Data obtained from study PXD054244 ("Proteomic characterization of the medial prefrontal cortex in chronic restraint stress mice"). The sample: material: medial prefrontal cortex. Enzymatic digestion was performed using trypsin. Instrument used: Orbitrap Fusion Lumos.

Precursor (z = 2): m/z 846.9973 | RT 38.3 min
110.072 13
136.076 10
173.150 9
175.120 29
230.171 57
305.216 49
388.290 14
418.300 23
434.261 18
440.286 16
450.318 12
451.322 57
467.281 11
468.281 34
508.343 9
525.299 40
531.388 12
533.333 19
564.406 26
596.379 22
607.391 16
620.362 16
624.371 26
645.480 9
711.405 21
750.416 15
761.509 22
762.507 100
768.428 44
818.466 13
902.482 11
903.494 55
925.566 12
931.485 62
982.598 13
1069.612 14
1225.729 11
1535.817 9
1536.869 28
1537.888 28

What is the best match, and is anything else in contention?
[TMTpro]-YGVSGYPTLK[TMTpro] 99%

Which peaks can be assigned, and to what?
136.076,imm Y
305.216,tag ion
440.286,a1
451.322,y1
468.281,b1
525.299,b2
564.406,y2
596.379,a3
624.371,b3
711.405,b4
750.416,b5-H2O
762.507,y4
768.428,b5
903.494,a6
925.566,y5
931.485,b6
982.598,y6
1069.612,y7
1225.729,y9

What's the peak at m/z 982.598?
m/z 982.598 corresponds to y6, i.e. the last 6 residues (GYPTLK), charge 1+.

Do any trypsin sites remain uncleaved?
Count: 0.